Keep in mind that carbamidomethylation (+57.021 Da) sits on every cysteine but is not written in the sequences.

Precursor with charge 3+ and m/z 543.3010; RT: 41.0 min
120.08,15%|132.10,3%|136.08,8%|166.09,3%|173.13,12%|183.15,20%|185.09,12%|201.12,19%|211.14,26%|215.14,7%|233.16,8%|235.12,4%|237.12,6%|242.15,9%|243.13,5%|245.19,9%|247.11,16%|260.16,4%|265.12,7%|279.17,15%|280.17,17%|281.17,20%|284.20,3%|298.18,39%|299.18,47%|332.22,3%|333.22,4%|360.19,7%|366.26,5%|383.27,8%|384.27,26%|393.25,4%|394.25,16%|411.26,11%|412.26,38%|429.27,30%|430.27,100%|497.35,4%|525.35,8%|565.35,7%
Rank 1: FLEGPYGVTVPHIAK
Estimated confidence: 0.50
Annotated peaks: {"201.12": "y2-NH3", "120.08": "Imm-F", "136.08": "Imm-Y", "233.16": "a2", "565.35": "y5"}

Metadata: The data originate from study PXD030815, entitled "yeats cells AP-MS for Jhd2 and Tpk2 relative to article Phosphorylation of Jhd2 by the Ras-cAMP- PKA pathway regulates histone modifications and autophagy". Origin (species): Saccharomyces cerevisiae. Yeast grown in YPD to OD600 1.0; bead-beater lysis; anti-FLAG or IgG bead pull-down of tagged bait; on-bead reduction, alkylation, trypsin digestion; C18 desalting; nanoLC (PepMap C18, 70 min gradient) on Q Exactive HF, DDA; Proteome Discoverer search with phosphosites. Sample conditions: material: affinity-purified protein complexes from cell lysate; medium: YPD rich medium; time: grown to OD600 1.0; extract: anti-FLAG or IgG bead affinity purification, on-bead trypsin digest. Enzymatic digestion was performed using trypsin. Spectra from Q Exactive HF, fragmentation method HCD.